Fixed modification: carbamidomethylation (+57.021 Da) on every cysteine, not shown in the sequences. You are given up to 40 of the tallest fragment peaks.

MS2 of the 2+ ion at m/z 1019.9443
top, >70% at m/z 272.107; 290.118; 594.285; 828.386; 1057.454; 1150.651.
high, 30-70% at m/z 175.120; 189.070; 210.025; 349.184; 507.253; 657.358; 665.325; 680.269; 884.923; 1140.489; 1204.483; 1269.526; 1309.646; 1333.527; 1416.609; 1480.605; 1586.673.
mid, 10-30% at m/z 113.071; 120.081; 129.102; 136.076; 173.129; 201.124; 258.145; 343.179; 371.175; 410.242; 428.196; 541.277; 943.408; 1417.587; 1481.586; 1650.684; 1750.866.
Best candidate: GMTVGLFEM(ox)NDYASGTSSR, 0.99
PTMs: oxidation on M9
Precursor mass error: -1.5 ppm
Cleavages seen: 13 of 18
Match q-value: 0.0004
Taxon: Trypanosoma brucei
Neutral mass: 2037.874 Da
Stretches of unproven order: G1-M2, V4-L6, G15-T16
Fragment assignments: 594.285 y6, 828.386 y8, 272.107 b3-H2O, 290.118 b3, 1057.454 y10, 665.325 y7, 507.253 y5, 1333.527 y12, 1416.609 y13-CH4SO, 1204.483 y11, 189.070 b2, 1140.489 y11-CH4SO, 1480.605 y13, 175.120 y1, 349.184 y3, 943.408 y9, 120.081 imm. F, 541.277 b6-H2O, 371.175 b4-H2O, 136.076 imm. Y, 173.129 int TV-CO, 258.145 int TVG, 428.196 b5-H2O, 201.124 int TV

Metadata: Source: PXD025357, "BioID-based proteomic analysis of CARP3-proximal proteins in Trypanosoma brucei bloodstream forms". In terms of species, the sample is from Trypanosoma brucei. enzyme=trypsin. MS used: Q Exactive. Fragment m/z values are singly charged equivalents where a charge could be assigned, and as recorded otherwise.